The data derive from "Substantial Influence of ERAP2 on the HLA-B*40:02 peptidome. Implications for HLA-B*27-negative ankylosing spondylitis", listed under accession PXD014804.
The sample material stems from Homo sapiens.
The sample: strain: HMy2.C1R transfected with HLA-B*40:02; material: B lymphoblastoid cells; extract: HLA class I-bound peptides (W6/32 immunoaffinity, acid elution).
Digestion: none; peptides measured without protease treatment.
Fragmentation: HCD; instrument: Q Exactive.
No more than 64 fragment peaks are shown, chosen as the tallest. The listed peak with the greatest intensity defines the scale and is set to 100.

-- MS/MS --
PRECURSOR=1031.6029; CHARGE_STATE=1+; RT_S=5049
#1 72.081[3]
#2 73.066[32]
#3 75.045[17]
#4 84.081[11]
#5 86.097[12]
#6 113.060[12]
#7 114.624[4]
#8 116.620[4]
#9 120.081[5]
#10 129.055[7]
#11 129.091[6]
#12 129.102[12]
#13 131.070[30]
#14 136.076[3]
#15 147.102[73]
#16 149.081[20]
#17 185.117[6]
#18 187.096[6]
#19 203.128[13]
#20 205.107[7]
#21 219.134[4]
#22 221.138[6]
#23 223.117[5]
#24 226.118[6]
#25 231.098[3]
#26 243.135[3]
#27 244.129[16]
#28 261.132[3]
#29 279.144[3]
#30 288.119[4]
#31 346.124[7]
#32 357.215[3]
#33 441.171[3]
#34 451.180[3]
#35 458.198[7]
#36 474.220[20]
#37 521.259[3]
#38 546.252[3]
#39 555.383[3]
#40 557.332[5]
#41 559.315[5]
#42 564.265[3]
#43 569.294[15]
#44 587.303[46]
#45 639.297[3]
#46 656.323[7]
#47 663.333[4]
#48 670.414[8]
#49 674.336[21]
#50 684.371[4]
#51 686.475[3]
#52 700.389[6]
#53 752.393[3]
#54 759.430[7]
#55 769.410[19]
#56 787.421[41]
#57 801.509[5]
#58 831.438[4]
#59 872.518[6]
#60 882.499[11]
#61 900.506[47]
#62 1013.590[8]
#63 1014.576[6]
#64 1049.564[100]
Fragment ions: 686.48 = y_6, 801.51 = y_7, 231.10 = b_2, 346.12 = b_3, 474.22 = b_4, 587.30 = b_5, 674.34 = b_6, 787.42 = b_7, 900.51 = b_8, 569.29 = b_5-H2O, 656.32 = b_6-H2O, 769.41 = b_7-H2O, 882.50 = b_8-H2O, 759.43 = a_7, 1013.59 = precursor-H2O, 1014.58 = precursor-NH3, 357.22 = int. DKI, 84.08 = K-NH3 immonium, 86.10 = L/I immonium
Leading candidate: TEDKISLLL - 99%
Chemical formula: C46H82N10O16; Calculated mass: 1030.5910 Da; Intensity explained: 37%; Cleavages seen: 7 of 8; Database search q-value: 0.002; From protein: Zinc finger C3HC-type protein 1 (ZC3HC1, Q86WB0); Taxon: Homo sapiens; Observed mass: 1030.596 Da; Order taken from the database: T1-E2